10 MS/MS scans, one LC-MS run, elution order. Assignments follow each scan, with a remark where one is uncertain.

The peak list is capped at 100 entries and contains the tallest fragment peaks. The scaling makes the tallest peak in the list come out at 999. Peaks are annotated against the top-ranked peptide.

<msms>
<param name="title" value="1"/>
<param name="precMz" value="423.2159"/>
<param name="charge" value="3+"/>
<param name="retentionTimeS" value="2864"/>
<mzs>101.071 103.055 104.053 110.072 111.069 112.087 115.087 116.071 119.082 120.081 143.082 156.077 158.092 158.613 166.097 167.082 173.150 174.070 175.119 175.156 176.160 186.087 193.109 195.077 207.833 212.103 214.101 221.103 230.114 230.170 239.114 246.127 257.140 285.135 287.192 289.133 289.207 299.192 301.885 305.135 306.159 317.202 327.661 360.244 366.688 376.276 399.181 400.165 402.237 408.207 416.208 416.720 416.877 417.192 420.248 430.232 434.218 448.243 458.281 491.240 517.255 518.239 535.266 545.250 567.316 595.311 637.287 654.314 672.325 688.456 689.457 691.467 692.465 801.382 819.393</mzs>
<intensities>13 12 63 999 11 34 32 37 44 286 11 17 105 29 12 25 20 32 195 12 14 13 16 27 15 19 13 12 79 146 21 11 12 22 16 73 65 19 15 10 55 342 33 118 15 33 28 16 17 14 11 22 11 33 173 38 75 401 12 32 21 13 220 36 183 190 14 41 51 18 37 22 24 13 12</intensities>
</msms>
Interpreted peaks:
110.072 H immonium
448.243 b2
317.202 b1
120.081 F immonium
535.266 y4
175.119 y1
595.311 b3
567.316 a3
420.248 a2
230.170 cleaved tag
158.092 y1-NH3
230.114 int. TQ
434.218 y3
289.133 y2-NH3
289.207 a1
104.053 M immonium
306.159 y2
672.325 y5
654.314 y5-H2O
430.232 b2-H2O
112.087 R-NH3 immonium
417.192 y3-NH3
327.661 y5-H2O 2+
285.135 int. FH
517.255 y4-H2O
239.114 int. HT
212.103 int. TQ-H2O
366.688 b4 2+
408.207 b5-H2O 2+
101.071 Q immonium
801.382 y6-H2O
518.239 y4-NH3
819.393 y6
257.140 int. FH-CO
221.103 int. HT-H2O
416.208 y3-H2O
416.877 parent-H2O 3+
Putative peptide: [TMT6plex]-SMFHTQMR via the M+1 peak
Match confidence: high, 99%
Modifications: a TMT 6/10/11-plex tag on the N-terminus
Monoisotopic mass: 1265.6212 Da

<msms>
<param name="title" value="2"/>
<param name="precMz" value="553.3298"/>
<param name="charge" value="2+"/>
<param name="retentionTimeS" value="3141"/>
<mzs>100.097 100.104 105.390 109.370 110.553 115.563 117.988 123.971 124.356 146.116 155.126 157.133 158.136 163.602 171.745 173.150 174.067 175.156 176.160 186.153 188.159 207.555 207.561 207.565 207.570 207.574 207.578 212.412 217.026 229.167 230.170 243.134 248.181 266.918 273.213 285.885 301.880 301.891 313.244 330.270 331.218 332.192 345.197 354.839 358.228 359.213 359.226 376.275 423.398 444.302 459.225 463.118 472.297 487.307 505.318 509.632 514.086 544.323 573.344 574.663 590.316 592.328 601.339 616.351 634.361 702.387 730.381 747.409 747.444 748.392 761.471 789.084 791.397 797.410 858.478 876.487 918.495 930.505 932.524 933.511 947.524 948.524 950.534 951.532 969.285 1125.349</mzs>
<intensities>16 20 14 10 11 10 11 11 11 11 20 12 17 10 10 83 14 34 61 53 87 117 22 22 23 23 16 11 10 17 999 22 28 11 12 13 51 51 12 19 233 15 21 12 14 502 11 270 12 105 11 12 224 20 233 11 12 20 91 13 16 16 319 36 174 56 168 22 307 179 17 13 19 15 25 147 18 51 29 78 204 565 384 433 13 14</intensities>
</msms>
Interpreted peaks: -
Putative peptide: not identified

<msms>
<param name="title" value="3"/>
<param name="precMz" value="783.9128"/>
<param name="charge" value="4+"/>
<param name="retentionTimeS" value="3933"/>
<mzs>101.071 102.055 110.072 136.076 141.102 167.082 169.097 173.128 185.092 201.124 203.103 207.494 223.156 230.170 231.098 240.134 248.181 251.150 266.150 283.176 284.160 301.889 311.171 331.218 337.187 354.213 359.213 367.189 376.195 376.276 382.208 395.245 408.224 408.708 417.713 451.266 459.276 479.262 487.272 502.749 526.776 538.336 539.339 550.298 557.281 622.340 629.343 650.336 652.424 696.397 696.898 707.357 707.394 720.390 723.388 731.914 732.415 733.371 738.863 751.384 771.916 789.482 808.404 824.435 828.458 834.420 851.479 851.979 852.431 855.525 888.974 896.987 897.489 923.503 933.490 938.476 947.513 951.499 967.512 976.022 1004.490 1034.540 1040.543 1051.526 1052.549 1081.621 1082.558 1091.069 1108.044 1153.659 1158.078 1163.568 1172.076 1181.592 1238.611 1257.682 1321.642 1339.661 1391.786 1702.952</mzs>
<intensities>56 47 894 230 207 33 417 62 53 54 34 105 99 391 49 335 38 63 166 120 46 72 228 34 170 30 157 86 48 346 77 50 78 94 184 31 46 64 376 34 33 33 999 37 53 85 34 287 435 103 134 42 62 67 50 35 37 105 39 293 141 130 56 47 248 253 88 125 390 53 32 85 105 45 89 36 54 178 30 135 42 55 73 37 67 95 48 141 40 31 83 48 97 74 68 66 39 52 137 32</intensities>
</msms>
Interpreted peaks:
539.339 y2
110.072 H immonium
652.424 y3
230.170 cleaved tag
852.431 b5
487.272 b2
376.276 y1
751.384 b4
650.336 b3
834.420 b5-H2O
828.458 y11 2+
136.076 Y immonium
951.499 b6
359.213 b1
771.916 y10 2+
1091.069 y16 2+
976.022 y14 2+
789.482 y4
897.489 y12 2+ 13C
733.371 b4-H2O
223.156 int. HI-CO
1172.076 b18 2+
933.490 b6-H2O
896.987 y12 2+
622.340 a3
1181.592 b8
1040.543 y15 2+
1238.611 b9
1052.549 b7
1257.682 y8
251.150 int. HI
707.394 y9 2+
173.128 int. TV-CO
101.071 Q immonium
1034.540 b7-H2O
947.513 y13 2+
201.124 int. TV
185.092 int. TT-H2O
1339.661 b10
395.245 y4 2+
723.388 a4
231.098 int. TE
1082.558 y16-NH3 2+
102.055 E immonium
824.435 a5
459.276 y5 2+
923.503 a6
1108.044 b17 2+
738.863 b11 2+
1321.642 b10-H2O
331.218 a1
629.343 y8 2+
203.103 int. TT
967.512 y14-NH3 2+
Putative peptide: [TMT6plex]-EQYTTVTEGTHIERPENQHIYK[TMT6plex] via the M+1 peak
Match confidence: high, 99%
Modifications: a TMT 6/10/11-plex tag on the N-terminus and a TMT 6/10/11-plex tag on K22
Monoisotopic mass: 3130.6089 Da

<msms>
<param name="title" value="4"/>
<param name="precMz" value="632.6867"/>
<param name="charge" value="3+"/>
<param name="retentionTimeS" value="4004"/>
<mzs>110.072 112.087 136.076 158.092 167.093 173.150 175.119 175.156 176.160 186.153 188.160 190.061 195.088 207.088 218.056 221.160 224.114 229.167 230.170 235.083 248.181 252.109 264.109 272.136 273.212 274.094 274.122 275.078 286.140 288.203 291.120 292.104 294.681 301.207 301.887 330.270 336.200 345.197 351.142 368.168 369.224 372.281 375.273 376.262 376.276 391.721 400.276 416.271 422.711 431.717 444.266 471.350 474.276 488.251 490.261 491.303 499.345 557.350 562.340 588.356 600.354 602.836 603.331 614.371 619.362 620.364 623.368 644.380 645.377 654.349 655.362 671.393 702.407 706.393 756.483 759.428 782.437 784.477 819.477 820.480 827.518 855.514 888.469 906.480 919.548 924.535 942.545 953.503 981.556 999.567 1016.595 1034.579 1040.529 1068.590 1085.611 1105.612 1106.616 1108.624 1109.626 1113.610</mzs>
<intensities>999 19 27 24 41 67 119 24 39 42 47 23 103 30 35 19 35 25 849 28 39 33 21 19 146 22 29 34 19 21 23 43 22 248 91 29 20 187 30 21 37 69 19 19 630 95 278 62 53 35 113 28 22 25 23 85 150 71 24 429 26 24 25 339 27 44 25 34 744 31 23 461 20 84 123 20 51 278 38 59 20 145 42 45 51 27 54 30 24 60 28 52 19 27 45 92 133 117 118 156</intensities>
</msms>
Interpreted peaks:
110.072 H immonium
230.170 cleaved tag
645.377 y4
376.276 y1
671.393 b5
588.356 y3
614.371 b4
400.276 b2
784.477 b6
301.207 b1
1113.610 b10
499.345 b3
273.212 a1
855.514 b7
756.483 a6
195.088 int. HG
391.721 y5 2+
491.303 y2
372.281 a2
999.567 b9
942.545 b8
782.437 y5
1085.611 a10
167.093 int. HG-CO
224.114 int. NH-CO
252.109 int. NH
654.349 b12 2+
953.503 y7
471.350 a3
924.535 b8-H2O
981.556 b9-H2O
294.681 y3 2+
474.276 y2-NH3
827.518 a7
1040.529 y8
286.140 int. N[Deamidated]GL
Putative peptide: [TMT6plex]-AVVN[Deamidated]GLASGNHGPDK[TMT6plex] via the M+1 peak
Match confidence: fairly high, 90%
Modifications: a TMT 6/10/11-plex tag on the N-terminus, deamidation on N4 and a TMT 6/10/11-plex tag on K15
Monoisotopic mass: 1894.0314 Da

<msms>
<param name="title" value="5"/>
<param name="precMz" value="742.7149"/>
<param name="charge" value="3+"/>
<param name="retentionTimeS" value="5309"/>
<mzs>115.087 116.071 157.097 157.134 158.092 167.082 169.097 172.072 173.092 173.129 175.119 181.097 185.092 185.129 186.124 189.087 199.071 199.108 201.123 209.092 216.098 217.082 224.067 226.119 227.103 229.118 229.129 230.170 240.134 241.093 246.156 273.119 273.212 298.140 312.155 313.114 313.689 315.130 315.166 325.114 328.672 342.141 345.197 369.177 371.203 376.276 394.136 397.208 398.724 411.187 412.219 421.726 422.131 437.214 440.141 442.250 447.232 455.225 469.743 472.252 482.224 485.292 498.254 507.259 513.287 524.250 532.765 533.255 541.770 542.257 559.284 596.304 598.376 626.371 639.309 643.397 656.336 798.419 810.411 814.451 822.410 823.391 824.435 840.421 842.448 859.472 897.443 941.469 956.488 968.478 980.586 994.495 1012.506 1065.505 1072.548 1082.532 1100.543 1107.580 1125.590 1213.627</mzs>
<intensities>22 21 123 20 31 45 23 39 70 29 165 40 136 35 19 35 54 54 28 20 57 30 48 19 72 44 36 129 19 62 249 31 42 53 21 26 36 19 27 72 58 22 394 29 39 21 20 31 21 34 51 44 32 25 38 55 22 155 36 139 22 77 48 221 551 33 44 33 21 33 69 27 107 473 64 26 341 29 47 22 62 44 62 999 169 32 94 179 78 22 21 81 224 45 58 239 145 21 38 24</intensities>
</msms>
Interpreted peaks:
840.421 y8
513.287 b3
626.371 b4
345.197 b1
656.336 y6
246.156 y2
1082.532 b9-H2O
1012.506 y10
941.469 y9
842.448 b6
175.119 y1
455.225 y4-NH3
1100.543 b9
472.252 y4
185.092 int. PS
230.170 cleaved tag
157.097 int. PS-CO
598.376 a4
994.495 y10-H2O
956.488 b7
485.292 a3
227.103 int. PE
173.092 int. AT
559.284 y5
639.309 y6-NH3
822.410 y8-H2O
824.435 b6-H2O
328.672 y6 2+
1072.548 a9
216.098 int. TN
442.250 b2
199.071 int. DT-H2O
199.108 int. TP
298.140 int. PEA
498.254 int. PALDT
167.082 int. PS-H2O
229.118 int. LD
823.391 y8-NH3
181.097 int. TP-H2O
172.072 int. NG
1125.590 y11
229.129 y2-NH3
185.129 int. AL
189.087 int. DT-CO
411.187 int. PSPE
542.257 y5-NH3
397.208 int. PALD
158.092 y1-NH3
273.119 int. TNG
217.082 int. DT
173.129 int. SL-CO
369.177 int. PSPS
201.123 int. SL
1213.627 b10
169.097 int. PA
482.224 int. PSPEA
814.451 a6
1107.580 y11-H2O
157.134 int. AL-CO
209.092 int. PE-H2O
Putative peptide: [TMT6plex]-DPALDTNGSLATPSPSPEAR via the M+1 peak
Match confidence: high, 99%
Modifications: a TMT 6/10/11-plex tag on the N-terminus
Monoisotopic mass: 2224.1174 Da

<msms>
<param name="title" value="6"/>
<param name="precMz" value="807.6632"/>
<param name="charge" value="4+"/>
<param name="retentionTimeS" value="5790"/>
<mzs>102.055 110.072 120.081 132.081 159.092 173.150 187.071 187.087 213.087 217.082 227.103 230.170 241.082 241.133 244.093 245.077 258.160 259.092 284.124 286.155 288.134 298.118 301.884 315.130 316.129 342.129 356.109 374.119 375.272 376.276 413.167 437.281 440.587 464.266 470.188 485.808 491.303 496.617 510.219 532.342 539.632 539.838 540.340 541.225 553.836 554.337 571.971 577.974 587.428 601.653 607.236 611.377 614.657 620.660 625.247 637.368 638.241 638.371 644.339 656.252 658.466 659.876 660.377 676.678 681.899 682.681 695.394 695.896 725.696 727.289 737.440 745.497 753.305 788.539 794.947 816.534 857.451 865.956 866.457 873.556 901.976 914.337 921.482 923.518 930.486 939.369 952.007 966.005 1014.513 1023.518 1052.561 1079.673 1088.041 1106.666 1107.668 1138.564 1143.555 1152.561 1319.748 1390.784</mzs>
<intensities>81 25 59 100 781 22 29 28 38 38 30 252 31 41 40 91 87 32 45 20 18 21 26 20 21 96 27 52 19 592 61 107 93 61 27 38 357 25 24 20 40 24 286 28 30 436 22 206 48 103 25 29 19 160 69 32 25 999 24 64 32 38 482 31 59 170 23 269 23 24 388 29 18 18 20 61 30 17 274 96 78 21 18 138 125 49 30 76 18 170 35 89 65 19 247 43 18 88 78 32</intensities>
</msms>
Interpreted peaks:
638.371 y3
159.092 W immonium
376.276 y1
660.377 b9 2+
554.337 b7 2+
737.440 y4
491.303 y2
866.457 b13 2+
695.896 b10 2+
230.170 cleaved tag
1107.668 b7
577.974 b13 3+
682.681 b17 3+
1023.518 b17 2+
620.660 b15 3+
923.518 y5
930.486 b15 2+
437.281 b5 2+
601.653 b14 3+
873.556 b5
342.129 int. PED
440.587 b9 3+
245.077 int. ED
1079.673 a7
1152.561 b19 2+
258.160 int. WV-CO
102.055 E immonium
1319.748 b9
901.976 b14 2+
966.005 b16 2+
625.247 int. PDAPED
1088.041 b18 2+
464.266 b10 3+
816.534 b4
413.167 int. DAPE
120.081 F immonium
374.119 int. DEE
587.428 b1
284.124 int. PDA
244.093 int. DAG
539.632 b12 3+
217.082 int. ED-CO
485.808 b6 2+
213.087 int. PD
1052.561 y6
1390.784 b10
259.092 int. EE
658.466 b2
241.082 int. EE-H2O
227.103 int. PE
857.451 b13-H2O 2+
187.071 int. DA
745.497 b3
541.225 int. PEDAGA
470.188 int. PEDAG
356.109 int. DEE-H2O
110.072 H immonium
496.617 b11 3+
644.339 b16 3+
510.219 int. PDAPE
725.696 b18 3+
298.118 int. EW-H2O
316.129 int. EW
315.130 int. DAGA
286.155 int. WV
788.539 a4
921.482 b15-H2O 2+
1143.555 b19-H2O 2+
288.134 int. EW-CO
1014.513 b17-H2O 2+
Putative peptide: [TMT6plex]-K[TMT6plex]ASAGPHPDAPEDAGADEEWVFDK[TMT6plex] via the M+1 peak
Match confidence: high, 99%
Modifications: a TMT 6/10/11-plex tag on the N-terminus, a TMT 6/10/11-plex tag on K1 and a TMT 6/10/11-plex tag on K24
Monoisotopic mass: 3225.6187 Da

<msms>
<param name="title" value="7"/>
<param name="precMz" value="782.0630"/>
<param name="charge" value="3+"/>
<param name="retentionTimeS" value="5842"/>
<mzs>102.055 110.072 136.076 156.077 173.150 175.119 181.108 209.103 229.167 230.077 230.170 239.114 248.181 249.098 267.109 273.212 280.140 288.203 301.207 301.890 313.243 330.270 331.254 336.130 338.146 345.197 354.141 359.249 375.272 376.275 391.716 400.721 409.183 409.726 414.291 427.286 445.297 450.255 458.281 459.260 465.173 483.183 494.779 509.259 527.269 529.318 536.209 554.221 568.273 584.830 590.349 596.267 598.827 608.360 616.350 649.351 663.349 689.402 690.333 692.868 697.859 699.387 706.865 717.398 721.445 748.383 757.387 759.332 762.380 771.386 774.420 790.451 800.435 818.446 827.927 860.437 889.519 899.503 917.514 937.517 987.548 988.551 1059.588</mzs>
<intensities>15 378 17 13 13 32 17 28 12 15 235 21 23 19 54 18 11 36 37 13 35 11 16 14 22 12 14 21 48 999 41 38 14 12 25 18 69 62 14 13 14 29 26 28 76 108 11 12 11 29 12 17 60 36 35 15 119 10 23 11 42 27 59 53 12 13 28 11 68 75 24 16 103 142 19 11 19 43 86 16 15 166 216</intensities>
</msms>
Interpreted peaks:
376.275 y1
110.072 H immonium
230.170 cleaved tag
1059.588 b9
988.551 b8
818.446 b6
663.349 b11 2+
529.318 b3
800.435 b6-H2O
917.514 b7
527.269 y2
771.386 b13 2+
762.380 b13-H2O 2+
598.827 b10 2+
706.865 b12 2+
267.109 int. HE
717.398 b5
899.503 b7-H2O
697.859 b12-H2O 2+
301.207 b1
616.350 b4
483.183 int. HESE
209.103 int. AH
509.259 y2-H2O
699.387 b5-H2O
414.291 b2
690.333 y3
338.146 int. AHE
239.114 int. HE-CO
359.249 y1-NH3
889.519 a7
827.927 b14 2+
249.098 int. HE-H2O
273.212 a1
136.076 Y immonium
181.108 int. AH-CO
790.451 a6
102.055 E immonium
336.130 int. HES-H2O
354.141 int. HES
409.183 int. AAHE
280.140 int. AAH
689.402 a5
Putative peptide: [TMT6plex]-ALDSTTVAAHESEIYC[Trioxidation]K[TMT6plex]
Match confidence: fairly high, 90%
Modifications: a TMT 6/10/11-plex tag on the N-terminus, trioxidation on C16 and a TMT 6/10/11-plex tag on K17
Monoisotopic mass: 2343.1670 Da

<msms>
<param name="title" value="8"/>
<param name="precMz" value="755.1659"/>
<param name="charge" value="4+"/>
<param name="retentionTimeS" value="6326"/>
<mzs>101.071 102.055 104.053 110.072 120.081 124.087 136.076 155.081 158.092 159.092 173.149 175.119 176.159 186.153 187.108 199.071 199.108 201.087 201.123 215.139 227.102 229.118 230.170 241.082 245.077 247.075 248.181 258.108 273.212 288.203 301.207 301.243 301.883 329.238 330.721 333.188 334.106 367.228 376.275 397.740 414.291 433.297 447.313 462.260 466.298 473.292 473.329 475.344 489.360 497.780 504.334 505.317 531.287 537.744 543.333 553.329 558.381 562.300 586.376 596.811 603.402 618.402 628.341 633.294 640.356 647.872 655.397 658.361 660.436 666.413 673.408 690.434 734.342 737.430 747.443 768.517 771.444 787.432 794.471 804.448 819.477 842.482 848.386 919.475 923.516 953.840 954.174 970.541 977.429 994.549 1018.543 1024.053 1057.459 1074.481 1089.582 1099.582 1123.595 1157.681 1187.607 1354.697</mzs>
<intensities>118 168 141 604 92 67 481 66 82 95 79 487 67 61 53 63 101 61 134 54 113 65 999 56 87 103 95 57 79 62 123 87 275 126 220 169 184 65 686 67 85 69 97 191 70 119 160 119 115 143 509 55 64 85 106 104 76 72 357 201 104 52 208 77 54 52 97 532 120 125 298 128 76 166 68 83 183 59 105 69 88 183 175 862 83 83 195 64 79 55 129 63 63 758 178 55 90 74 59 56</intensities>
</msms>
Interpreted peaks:
230.170 cleaved tag
110.072 H immonium
658.361 b4
175.119 y1
136.076 Y immonium
330.721 y3 2+
842.482 b6
771.444 b5
102.055 E immonium
301.207 b1
660.436 y3
101.071 Q immonium
543.333 b3
1123.595 y14 2+
414.291 b2
158.092 y1-NH3
273.212 a1
970.541 b7
1024.053 y12 2+
1099.582 b8
640.356 b4-H2O
Putative peptide: [TMT6plex]-ALEDLAQELEK[TMT6plex]ENYHDQK[TMT6plex]R via the M+1 peak
Match confidence: high, 99%
Modifications: a TMT 6/10/11-plex tag on the N-terminus, a TMT 6/10/11-plex tag on K11 and a TMT 6/10/11-plex tag on K18
Monoisotopic mass: 3015.6234 Da

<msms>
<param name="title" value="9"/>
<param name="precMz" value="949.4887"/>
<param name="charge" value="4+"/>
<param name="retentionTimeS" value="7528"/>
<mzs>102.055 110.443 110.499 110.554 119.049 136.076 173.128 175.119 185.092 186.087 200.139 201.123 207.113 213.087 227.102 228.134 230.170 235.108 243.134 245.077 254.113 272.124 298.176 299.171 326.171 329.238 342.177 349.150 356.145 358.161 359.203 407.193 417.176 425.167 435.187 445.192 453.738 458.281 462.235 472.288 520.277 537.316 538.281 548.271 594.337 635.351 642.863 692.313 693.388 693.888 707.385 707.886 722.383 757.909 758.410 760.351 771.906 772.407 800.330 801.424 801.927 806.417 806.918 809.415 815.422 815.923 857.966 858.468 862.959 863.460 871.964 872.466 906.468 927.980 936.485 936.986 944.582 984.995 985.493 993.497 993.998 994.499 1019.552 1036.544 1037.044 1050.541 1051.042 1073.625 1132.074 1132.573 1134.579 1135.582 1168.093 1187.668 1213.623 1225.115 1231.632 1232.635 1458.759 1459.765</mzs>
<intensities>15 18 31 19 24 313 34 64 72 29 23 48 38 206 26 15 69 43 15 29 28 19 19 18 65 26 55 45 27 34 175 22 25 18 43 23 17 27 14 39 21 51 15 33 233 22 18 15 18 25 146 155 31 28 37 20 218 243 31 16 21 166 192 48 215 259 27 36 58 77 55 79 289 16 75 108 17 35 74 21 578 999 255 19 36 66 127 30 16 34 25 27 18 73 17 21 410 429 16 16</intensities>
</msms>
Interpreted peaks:
994.499 b13 2+ 13C
993.998 b13 2+
1232.635 y11 13C
1231.632 y11
136.076 Y immonium
906.468 y8
815.923 b10 2+ 13C
1019.552 y9
772.407 b9 2+ 13C
594.337 b6 2+
771.906 b9 2+
815.422 b10 2+
213.087 int. PD
806.918 b10-H2O 2+ 13C
359.203 y3
806.417 b10-H2O 2+
707.886 b8 2+ 13C
707.385 b8 2+
1051.042 b14 2+ 13C
936.986 b12 2+ 13C
872.466 b11 2+ 13C
863.460 b11-H2O 2+ 13C
936.485 b12 2+
985.493 b13-NH3 2+
1187.668 b6
185.092 int. PS
230.170 cleaved tag
1050.541 b14 2+
326.171 int. IPD
175.119 y1
862.959 b11-H2O 2+
342.177 y3-NH3
871.964 b11 2+
537.316 b5 2+
809.415 y7
201.123 int. SI
349.150 int. YAN
435.187 int. PSSY
235.108 int. YA
472.288 y4
207.113 int. YA-CO
984.995 b13-H2O 2+
358.161 int. IED
1132.573 b15 2+ 13C
173.128 int. SI-CO
548.271 int. PSSYI
722.383 y6
1073.625 b5
245.077 int. ED
186.087 int. AN
254.113 int. PSS-H2O
356.145 int. PEE
458.281 b2
1135.582 y10 13C
227.102 int. PE
329.238 b1
1134.579 y10
445.192 int. SIED
635.351 y5
272.124 int. PSS
298.176 int. LPS
299.171 int. ANI
642.863 b7 2+
453.738 y8 2+
1213.623 y11-H2O
944.582 b4
1459.765 y13 13C
1132.074 b15 2+
927.980 b12-NH3 2+
1458.759 y13
243.134 int. IE
102.055 E immonium
228.134 y4-NH3 2+
462.235 int. IYAN
Putative peptide: [TMT6plex]-VEK[TMT6plex]EENPEESIEDIYANIPDLPSSYIPSR via the M+3 peak
Match confidence: fairly high, 85%
Also possible: [TMT6plex]-VEK[TMT6plex]EENPEESIEDIYAN[Deamidated]IPDLPSSYIPSR via the M+2 peak - very low, 15%
The extra dalton could be deamidation or an isotope peak.
Modifications: a TMT 6/10/11-plex tag on the N-terminus and a TMT 6/10/11-plex tag on K3
Monoisotopic mass: 3790.9195 Da

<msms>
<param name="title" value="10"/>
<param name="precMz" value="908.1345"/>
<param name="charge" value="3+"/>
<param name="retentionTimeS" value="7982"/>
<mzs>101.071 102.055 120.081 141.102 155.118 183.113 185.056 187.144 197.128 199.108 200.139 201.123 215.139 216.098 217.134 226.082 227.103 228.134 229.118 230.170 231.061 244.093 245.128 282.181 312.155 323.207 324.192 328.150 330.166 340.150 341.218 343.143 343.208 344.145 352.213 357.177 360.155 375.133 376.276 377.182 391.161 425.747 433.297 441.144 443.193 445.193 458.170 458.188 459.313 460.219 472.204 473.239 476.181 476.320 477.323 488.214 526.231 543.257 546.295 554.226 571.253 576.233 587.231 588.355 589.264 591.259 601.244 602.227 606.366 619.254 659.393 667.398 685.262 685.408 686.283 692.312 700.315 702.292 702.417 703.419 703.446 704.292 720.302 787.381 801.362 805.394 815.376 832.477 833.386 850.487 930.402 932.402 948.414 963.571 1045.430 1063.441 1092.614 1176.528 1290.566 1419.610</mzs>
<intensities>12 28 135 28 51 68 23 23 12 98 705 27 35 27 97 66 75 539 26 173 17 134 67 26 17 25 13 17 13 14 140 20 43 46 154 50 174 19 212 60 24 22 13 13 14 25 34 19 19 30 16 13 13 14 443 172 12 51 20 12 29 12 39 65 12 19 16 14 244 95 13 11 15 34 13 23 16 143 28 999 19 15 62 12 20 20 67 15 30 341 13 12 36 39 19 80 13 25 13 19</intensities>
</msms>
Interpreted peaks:
703.419 y4
200.139 a2
228.134 b2
477.323 y2
850.487 y5
606.366 y3
376.276 y1
360.155 int. PFD
230.170 cleaved tag
488.214 int. PFDQ
352.213 y4 2+
341.218 b3
120.081 F immonium
244.093 int. DQ
199.108 int. PE-CO
217.134 int. PF-CO
619.254 int. PFDQM
227.103 int. PE
245.128 int. PF
588.355 y3-H2O
720.302 int. PFDQMT
357.177 int. LNE
344.145 int. IDD
343.208 y4-H2O 2+
963.571 y6
215.139 int. TI
685.408 y4-H2O
102.055 E immonium
216.098 int. DQ-CO
201.123 int. ID-CO
229.118 int. ID
445.193 int. TIDD
323.207 b3-H2O
391.161 int. FDQ
187.144 int. TI-CO
425.747 y5 2+
459.313 y2-H2O
458.188 int. DDLN
375.133 int. DQM
231.061 int. DD
328.150 int. PET
312.155 int. TID-H2O
472.204 int. DLNE
832.477 y5-H2O
476.181 int. DQMT
1092.614 y7
330.166 int. TID
473.239 int. IPFD
324.192 b3-NH3
101.071 Q immonium
197.128 int. TI-H2O
Putative peptide: NIIPFDQMTIDDLNEIFPETK[TMT6plex]
Match confidence: fairly high, 90%
Modifications: a TMT 6/10/11-plex tag on K21
Monoisotopic mass: 2721.3774 Da

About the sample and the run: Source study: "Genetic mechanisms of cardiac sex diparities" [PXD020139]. Sample: Mus musculus. Conditions of this sample: material: heart; mixed conditions: sexes and strains or genotypes in one TMT set; fraction: 3. Peptides were generated by digestion with trypsin. Instrument: Q Exactive HF (fragmentation by HCD).